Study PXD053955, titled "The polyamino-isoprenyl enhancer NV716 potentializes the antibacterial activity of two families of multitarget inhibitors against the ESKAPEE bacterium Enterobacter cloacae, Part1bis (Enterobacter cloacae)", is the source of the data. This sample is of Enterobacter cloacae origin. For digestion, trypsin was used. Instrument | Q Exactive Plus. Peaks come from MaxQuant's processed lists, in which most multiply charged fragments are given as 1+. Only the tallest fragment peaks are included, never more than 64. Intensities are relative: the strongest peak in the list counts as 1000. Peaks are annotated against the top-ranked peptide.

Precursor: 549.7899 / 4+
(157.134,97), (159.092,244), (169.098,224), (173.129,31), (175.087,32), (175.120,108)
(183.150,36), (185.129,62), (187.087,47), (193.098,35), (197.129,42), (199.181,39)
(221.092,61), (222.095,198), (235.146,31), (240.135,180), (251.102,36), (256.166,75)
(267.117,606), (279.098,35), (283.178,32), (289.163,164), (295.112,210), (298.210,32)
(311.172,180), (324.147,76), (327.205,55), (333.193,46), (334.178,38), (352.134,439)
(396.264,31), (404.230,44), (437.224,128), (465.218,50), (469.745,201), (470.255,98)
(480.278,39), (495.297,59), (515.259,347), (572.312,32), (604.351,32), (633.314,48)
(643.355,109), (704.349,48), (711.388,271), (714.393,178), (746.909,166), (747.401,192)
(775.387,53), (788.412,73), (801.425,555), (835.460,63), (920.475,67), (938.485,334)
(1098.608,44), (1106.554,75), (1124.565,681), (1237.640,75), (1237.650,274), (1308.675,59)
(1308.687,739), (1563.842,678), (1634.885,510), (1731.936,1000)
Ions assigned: y1 +R at 175.12, y2 +N at 289.16, y4 +PE at 515.26, y5 +K at 643.36, y6 +A at 714.39, y7 +S at 801.43, y8 +H at 938.49, y8++ at 469.75, y9 +W at 1124.57, y10 +I at 1237.64, y11 +A at 1308.68, y12++ +I at 711.39, y13++ +A at 746.91, y14 +A at 1563.84, y15 +A at 1634.89, y16 +P at 1731.94, b2 +MY at 295.11, b3 +G at 352.13, b4 +L at 465.22, b6 +PA at 633.31, b7 +A at 704.35, b8 +A at 775.39, y8-H2O at 920.48, y9-H2O at 1106.55, a2 at 267.12, a4 at 437.22, internal AI-CO at 157.13, internal PA at 169.10, internal AI at 185.13, internal YG-CO at 193.10, internal YG at 221.09, internal PAA at 240.14, internal AAI at 256.17, internal PAAA at 311.17, internal WH at 324.15, internal AAAI at 327.21, internal YGL at 334.18, internal PAAAIA at 495.30, Imm-W at 159.09
Assignment: MYGLPAAAIAIWHSAKPENR
Confidence in the match: 0.99
Not ruled out: none
Mods: none
Elemental formula: C100H154N28O26S
Bond coverage: 17 of 19
Stretches of unproven order: M1-Y2, P17-E18